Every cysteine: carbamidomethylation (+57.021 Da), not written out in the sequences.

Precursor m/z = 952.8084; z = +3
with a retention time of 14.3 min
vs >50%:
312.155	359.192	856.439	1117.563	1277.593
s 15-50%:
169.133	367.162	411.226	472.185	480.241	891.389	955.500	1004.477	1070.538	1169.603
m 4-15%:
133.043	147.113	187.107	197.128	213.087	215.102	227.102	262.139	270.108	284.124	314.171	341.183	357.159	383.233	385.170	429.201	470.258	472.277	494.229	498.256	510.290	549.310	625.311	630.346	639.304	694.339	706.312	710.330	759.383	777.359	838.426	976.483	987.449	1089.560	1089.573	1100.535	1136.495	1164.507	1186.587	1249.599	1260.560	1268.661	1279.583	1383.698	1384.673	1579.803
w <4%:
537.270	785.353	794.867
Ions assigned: y1 = 147.113, y2 = 262.139, y3 = 359.192, y4 = 472.277, y6 = 630.346, y7 = 759.383, y8 = 856.439, y9 = 955.500, y10 = 1070.538, y11 = 1169.603, y12 = 1268.661, y13 = 1383.698, y15 = 1579.803, b3 = 270.108, b7 = 706.312, b8 = 777.359, b9 = 891.389, b10 = 1004.477, b11 = 1117.563, b12 = 1277.593, b12^2 = 639.304, b15^2 = 794.867, b24^2 = 1249.599, y3-H2O = 341.183, y8-H2O = 838.426, b10-NH3 = 987.449, b10-NH3^2 = 494.229, b11-NH3 = 1100.535, b12-NH3 = 1260.560, a10 = 976.483, a11 = 1089.560, PV-CO internal = 169.133, VD-CO internal = 187.107, PV internal = 197.128, PD internal = 213.087, VD internal = 215.102, PE internal = 227.102, PEG internal = 284.124, PVD internal = 312.155, VDV internal = 314.171, CPV internal = 357.159, PEGT internal = 385.170, PVDV internal = 411.226, DVVD internal = 429.201, CPVD internal = 472.185, PEGTL internal = 498.256, PVDVV internal = 510.290, immonium C(cam) = 133.043
Proposed sequence: GPDGELHANLLCPVDVVDVPEGTLPDK 99%
Mass error: +0.8 ppm
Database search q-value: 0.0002
Observed mass: 2855.403 Da
Residues whose order the peaks leave open: G1-D3, G4-H7, P13-V14, G22-T23

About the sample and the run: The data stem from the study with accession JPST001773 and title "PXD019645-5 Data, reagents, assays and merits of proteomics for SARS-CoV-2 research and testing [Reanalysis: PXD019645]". Peptides were produced with trypsin as the protease. Spectra were acquired on Orbitrap Fusion Lumos.